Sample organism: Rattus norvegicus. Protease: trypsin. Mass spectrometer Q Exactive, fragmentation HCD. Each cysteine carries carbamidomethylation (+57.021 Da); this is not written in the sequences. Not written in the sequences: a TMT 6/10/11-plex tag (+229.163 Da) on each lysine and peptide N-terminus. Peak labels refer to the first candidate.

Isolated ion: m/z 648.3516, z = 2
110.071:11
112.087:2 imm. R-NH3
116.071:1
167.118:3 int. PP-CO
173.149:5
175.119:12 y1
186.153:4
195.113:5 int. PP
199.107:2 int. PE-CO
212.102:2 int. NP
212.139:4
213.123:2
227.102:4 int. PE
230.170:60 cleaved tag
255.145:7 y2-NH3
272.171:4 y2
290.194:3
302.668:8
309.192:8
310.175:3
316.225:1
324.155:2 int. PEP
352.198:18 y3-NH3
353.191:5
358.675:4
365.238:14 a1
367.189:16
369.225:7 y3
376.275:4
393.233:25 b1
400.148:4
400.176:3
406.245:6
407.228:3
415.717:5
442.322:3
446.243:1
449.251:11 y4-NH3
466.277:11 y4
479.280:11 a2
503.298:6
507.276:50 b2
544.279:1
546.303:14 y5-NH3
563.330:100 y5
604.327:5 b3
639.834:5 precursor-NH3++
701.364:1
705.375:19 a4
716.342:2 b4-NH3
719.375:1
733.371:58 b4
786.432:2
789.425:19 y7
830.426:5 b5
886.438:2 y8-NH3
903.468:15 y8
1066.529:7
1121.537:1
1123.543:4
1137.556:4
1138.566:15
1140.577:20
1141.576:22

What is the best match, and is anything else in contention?
YNPEPPPPR
Confidence: confident, 99%

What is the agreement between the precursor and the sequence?
With a calculated m/z of 648.3509, the error comes to +1.1 ppm.

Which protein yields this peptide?
Calpain small subunit 1 (Capns1, Q64537), residues 78 to 86 (other genes whose proteins hold it: 1).